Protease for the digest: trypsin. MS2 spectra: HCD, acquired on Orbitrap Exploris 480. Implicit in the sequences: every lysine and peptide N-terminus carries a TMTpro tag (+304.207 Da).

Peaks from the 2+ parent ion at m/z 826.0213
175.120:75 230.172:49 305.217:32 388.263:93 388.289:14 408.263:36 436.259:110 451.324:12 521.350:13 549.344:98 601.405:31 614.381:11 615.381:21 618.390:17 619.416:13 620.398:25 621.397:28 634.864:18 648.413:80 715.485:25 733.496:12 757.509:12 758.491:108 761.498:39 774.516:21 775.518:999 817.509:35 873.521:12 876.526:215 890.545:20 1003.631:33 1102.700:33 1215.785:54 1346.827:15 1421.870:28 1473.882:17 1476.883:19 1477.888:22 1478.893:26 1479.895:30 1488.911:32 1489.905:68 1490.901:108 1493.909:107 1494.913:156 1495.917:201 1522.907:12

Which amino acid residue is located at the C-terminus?
R = arginine.

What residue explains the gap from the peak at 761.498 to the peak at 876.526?
Taking the difference yields 115.028, in agreement with aspartate (D), residue mass 115.027.

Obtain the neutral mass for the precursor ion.
The calculation (m/z − 1.00728) × 2 returns 1650.028 Da.

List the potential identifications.
#1 MLVIDPAKR | confident, 99%

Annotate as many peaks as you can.
y_4+ (775.518), b_5+ (876.526), b_1+ (436.259), y_4-NH3+ (758.491), b_2+ (549.344), y_4++ (388.263), b_3+ (648.413), y_1+ (175.120), y_8+ (1215.785), b_4+ (761.498), a_1+ (408.263), precursor-NH3++ (817.509), y_7+ (1102.700), y_6+ (1003.631), intact tag (305.217), internal PAK (601.405), y_5+ (890.545), a_2+ (521.350), y_4-H2O+ (757.509), y_5-NH3+ (873.521)